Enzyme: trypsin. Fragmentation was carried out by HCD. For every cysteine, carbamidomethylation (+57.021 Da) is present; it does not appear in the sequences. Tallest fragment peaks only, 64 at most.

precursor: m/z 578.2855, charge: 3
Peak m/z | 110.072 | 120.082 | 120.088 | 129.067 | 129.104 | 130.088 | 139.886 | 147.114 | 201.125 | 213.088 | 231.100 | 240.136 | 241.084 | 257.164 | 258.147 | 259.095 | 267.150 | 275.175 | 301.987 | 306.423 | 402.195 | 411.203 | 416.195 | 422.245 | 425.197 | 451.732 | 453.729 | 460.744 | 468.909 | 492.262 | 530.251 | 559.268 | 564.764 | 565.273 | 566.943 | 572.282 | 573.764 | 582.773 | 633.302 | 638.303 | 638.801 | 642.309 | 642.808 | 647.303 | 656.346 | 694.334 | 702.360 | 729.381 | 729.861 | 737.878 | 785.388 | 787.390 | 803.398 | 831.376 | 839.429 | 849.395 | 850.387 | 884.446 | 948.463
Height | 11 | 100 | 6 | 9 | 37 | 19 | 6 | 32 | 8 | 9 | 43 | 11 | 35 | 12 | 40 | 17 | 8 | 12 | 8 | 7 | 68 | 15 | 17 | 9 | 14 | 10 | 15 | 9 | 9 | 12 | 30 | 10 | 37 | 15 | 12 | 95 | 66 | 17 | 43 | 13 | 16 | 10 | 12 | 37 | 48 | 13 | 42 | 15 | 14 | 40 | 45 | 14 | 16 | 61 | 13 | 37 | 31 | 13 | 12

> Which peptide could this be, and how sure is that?
EEAPREHVESFFQK, very high

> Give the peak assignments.
110.07 immonium H
120.08 immonium F
129.10 y1-H2O
130.09 y1-NH3
147.11 y1
231.10 a2
241.08 b2-H2O
257.16 y2-H2O
258.15 y2-NH3
259.10 b2
275.18 y2
416.20 b7-H2O 2+
422.25 y3
425.20 b7 2+
530.25 b9-H2O 2+
565.27 b5-H2O
572.28 precursor-H2O 3+
573.76 b10-H2O 2+
582.77 b10 2+
647.30 b11-H2O 2+
656.35 y5
694.33 b6-H2O
702.36 y11 2+
729.38 y12-NH3 2+
737.88 y12 2+
785.39 y6
831.38 b7-H2O
849.40 b7
884.45 y7
948.46 b8

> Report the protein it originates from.
A-type potassium channel modulatory protein KCNIP2 (KCNIP2, Q9NS61), residues 222 to 235.

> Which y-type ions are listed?
y1, y2, y3, y5, y6, y7, y11 and y12.

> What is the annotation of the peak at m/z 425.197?
m/z 425.197 represents b7 2+, namely the first 7 residues (EEAPREH), charge 2+.